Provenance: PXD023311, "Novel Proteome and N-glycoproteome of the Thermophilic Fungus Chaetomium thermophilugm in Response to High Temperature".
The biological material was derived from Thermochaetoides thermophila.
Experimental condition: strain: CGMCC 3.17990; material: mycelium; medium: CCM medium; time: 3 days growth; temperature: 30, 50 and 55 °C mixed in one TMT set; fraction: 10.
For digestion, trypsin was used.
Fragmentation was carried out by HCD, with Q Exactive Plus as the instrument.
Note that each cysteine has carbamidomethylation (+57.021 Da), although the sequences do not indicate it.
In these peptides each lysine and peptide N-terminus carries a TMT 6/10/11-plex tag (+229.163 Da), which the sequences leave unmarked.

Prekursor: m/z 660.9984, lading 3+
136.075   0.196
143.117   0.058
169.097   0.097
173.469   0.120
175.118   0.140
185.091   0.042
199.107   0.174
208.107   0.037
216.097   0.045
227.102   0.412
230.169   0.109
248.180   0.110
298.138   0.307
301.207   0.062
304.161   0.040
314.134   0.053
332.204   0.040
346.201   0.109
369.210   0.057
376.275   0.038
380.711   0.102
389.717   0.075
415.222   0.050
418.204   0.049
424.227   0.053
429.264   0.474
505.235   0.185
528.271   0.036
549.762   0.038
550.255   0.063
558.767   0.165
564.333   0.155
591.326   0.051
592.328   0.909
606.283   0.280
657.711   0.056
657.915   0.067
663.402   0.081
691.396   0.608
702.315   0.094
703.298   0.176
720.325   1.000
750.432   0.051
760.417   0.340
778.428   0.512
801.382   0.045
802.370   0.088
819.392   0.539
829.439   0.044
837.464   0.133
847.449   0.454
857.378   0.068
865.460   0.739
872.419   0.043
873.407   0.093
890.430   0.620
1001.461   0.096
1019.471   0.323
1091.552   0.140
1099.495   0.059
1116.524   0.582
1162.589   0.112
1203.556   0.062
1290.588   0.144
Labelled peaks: 175.118 = y1 +R, 304.161 = y2 +E, 418.204 = y3 +N, 505.235 = y4 +S, 606.283 = y5 +T, 720.325 = y6 +N, 819.392 = y7 +V, 890.430 = y8 +A, 1019.471 = y9 +E, 1116.524 = y10 +P, 558.767 = y10++, 1203.556 = y11 +S, 1290.588 = y12 +S, 301.207 = b1 +A, 429.264 = b2 +Q, 592.328 = b3 +Y, 691.396 = b4 +V, 778.428 = b5 +S, 865.460 = b6 +S, 1091.552 = b8 +PE, 1162.589 = b9 +A, 702.315 = y6-H2O, 703.298 = y6-NH3, 801.382 = y7-H2O, 802.370 = y7-NH3, 872.419 = y8-H2O, 873.407 = y8-NH3, 1001.461 = y9-H2O, 1099.495 = y10-NH3, 549.762 = y10-H2O++, 550.255 = y10-NH3++, 760.417 = b5-H2O, 847.449 = b6-H2O, 564.333 = a3, 663.402 = a4, 750.432 = a5, 837.464 = a6, 185.091 = internal SP, 199.107 = internal PE-CO, 216.097 = internal NT, 227.102 = internal PE, 298.138 = internal PEA, 314.134 = internal SPE, 136.075 = Y immonium, 230.169 = whole tag
Putative peptide: AQYVSSPEAVNTSNER [99%]
PTMs: only the fixed ones
Bond coverage: 15 of 15
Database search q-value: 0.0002
Protein: Cinnamyl-alcohol dehydrogenase-like protein (CTHT_0001570, G0RZ36)
Neutral mass: 1979.973 Da